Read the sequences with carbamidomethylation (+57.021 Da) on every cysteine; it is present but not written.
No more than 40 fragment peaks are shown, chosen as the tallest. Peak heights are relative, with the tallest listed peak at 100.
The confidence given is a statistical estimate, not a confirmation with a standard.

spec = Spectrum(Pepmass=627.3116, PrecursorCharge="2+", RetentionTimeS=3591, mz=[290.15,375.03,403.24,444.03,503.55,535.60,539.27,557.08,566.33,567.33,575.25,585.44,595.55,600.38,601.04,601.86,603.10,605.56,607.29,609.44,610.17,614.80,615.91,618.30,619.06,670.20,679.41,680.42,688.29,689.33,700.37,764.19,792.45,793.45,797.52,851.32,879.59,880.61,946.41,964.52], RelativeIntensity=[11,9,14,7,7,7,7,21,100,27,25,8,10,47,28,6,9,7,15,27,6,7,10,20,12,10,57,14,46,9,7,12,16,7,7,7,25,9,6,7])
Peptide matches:
* DDGSSLIYIDR (0.99)
PTMs: none | Elemental formula: C53H84N14O21 | Precursor error: +12.0 ppm | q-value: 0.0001 | Precursor neutral mass: 1252.609 Da | Residues whose order the peaks leave open: D1-S4, D10-R11
Assigned peaks: 566.33 y4+ | 679.41 y5+ | 688.29 b7+ | 567.33 y4+ 13C | 575.25 b6+ | 879.59 y7+ | 618.30 precursor-H2O++ | 792.45 y6+ | 403.24 y3+ | 680.42 y5+ 13C | 290.15 y2+ | 880.61 y7+ 13C | 375.03 b4+ | 689.33 b7+ 13C | 793.45 y6+ 13C | 444.03 b5-H2O+ | 851.32 b8+ | 964.52 b9+ | 946.41 b9-H2O+

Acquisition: Label-free quantitative proteomics of the free-living diazotroph Azotobacter chroococcum grown under nitrogen-fixing (diazotrophic) and/or phosphorus-mobilizing conditions. Cells were sampled at matched growth and consumption rates to compare proteome changes between conditions. The dataset was later reanalysed to test how statistical methods affect functional enrichment. Recorded for this sample: organism: Azotobacter chroococcum; strain: NCIMB 8003; material: cells. The digesting enzyme was trypsin. Acquired on Orbitrap Fusion with CID. Expect fragment mass errors of up to 0.5 m/z.